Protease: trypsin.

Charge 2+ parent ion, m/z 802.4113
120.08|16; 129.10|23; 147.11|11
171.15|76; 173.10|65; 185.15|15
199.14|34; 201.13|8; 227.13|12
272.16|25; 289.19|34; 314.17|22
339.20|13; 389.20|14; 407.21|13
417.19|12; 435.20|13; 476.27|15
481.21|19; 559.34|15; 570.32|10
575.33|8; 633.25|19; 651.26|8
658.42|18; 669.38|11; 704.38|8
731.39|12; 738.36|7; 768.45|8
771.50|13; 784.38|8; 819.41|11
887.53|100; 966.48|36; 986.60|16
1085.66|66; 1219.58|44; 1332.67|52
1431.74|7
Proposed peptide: TAVID[Dehydrated]GVFDEVSLEK
Posterior probability: 0.85
Other possibilities: none
Mods: dehydration on D5; Elemental formula: C72H114N16O25; Theoretical neutral mass: 1602.8141 Da; Error: -3.8 ppm; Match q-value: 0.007; Order taken from the database: T1-A2, D5-V7, E10-V11, S12-K15
Ions assigned: Imm-F at 120.08, b2 at 173.10, b3 at 272.16, y4 at 476.27, y6 at 704.38, y7 at 819.41, y8 at 966.48, y11 at 1219.58, y12 at 1332.67, y13 at 1431.74